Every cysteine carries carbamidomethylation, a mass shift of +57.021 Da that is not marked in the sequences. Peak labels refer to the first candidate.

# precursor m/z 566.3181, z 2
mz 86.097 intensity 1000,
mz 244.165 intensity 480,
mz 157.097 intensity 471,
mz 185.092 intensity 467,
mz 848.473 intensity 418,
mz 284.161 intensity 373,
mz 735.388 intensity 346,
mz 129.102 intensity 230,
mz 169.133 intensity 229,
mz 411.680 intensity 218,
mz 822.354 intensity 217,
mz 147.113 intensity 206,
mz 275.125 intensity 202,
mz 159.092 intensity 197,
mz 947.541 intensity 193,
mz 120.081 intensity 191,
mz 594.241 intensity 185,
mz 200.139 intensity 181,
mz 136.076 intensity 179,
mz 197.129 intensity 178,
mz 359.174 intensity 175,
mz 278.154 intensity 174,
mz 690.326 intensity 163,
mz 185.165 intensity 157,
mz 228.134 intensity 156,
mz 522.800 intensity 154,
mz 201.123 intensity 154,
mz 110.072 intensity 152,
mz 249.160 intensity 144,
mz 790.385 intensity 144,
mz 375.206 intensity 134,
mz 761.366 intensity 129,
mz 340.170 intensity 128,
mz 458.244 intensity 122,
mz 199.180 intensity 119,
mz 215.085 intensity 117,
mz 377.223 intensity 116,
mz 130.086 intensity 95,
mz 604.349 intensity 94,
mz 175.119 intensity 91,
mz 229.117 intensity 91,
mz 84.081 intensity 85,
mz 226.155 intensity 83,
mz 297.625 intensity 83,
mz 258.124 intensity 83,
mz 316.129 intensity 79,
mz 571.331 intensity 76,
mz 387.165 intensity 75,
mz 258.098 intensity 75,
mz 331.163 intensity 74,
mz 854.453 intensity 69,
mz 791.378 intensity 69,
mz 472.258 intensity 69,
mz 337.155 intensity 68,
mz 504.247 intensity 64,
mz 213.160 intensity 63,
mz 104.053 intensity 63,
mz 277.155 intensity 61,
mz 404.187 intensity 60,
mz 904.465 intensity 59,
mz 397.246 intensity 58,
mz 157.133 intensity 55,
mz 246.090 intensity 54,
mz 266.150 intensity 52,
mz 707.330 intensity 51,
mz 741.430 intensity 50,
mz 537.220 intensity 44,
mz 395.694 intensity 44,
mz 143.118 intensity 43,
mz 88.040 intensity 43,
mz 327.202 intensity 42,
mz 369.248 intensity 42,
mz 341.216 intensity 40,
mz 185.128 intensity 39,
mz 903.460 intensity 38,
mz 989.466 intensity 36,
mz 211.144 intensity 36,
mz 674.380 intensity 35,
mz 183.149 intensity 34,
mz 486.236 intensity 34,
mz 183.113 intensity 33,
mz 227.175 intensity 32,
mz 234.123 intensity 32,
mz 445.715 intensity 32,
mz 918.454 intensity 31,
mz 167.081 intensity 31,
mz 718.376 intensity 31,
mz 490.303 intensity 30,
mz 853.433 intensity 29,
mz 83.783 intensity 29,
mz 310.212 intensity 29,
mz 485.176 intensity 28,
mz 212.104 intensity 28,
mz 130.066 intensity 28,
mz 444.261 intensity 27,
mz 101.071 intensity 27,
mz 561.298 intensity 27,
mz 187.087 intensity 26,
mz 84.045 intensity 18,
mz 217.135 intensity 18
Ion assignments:
ion	m/z
y1	147.11
y2	278.15
y3	377.22
y4	490.30
y5	604.35
y6	735.39
y7	848.47
y8	947.54
y9++	522.80
b2	185.09
b3	284.16
b4	397.25
y1-H2O	129.10
y1-NH3	130.09
b2-H2O	167.08
b3-H2O	266.15
a2	157.10
a4	369.25
internal-PVI	310.21
internal-NIV	327.20
internal-IMN	359.17
internal-VIMN	458.24
internal-IMNI	472.26
immonium K-NH3	84.08
immonium L/I	86.10
immonium M	104.05
Possible identities: {"SPVIMNIVMK": "very strong"}
Mods: none
Molecular formula: C50H90N12O13S2
Theoretical neutral mass: 1130.6192 Da
Precursor error: +2.2 ppm
Protein match: Growth hormone-inducible transmembrane protein (PSYICH_LOCUS3558, A0A9P0CMT9)
Position in protein: 134-143
Neutral mass: 1130.622 Da
Order not fixed by the main ion series: none

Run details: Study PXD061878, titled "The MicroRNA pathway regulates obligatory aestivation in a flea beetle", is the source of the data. Source organism: Psylliodes chrysocephalus. Experimental condition: material: whole body, adult females (pool of 4). Proteins were proteolysed with trypsin. MS/MS on Q Exactive, fragmentation by HCD.